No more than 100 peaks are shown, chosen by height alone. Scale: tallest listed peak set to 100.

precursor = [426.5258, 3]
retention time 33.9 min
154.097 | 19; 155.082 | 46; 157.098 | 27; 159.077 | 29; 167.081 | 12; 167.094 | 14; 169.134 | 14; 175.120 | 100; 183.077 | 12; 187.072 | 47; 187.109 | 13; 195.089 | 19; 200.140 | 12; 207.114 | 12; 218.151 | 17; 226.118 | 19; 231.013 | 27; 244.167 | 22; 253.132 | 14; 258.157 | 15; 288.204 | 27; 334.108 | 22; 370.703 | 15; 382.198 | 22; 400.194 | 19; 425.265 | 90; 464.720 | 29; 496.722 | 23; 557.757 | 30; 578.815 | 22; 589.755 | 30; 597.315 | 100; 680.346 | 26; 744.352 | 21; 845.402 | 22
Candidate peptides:
  VGEM[Oxidation]TM[Oxidation]GDHLR (0.99)
PTMs: oxidation on M4 and oxidation on M6 | Precursor error: +1.2 ppm | Bond coverage: 8 of 10 | Protein's organism: Ruegeria pomeroyi | Residues whose order the peaks leave open: G7-H9
Ions assigned: 157.098 b2, 175.120 y1, 288.204 y2, 334.108 GEM[Oxidation] internal, 464.720 y8-CH4SO(2+), 496.722 y8(2+), 557.757 y10-CH4SO(2+), 589.755 y10(2+), 597.315 y5, 744.352 y6, 845.402 y7

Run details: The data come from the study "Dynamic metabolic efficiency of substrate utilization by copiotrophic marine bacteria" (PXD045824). Organisms in this study: Alteromonas macleodii and Ruegeria pomeroyi DSS-3. Experimental condition: strain: DSS-3; material: cells; medium: acetate. The peptides result from digestion with trypsin. The mass spectrometer used for acquisition was Orbitrap Fusion.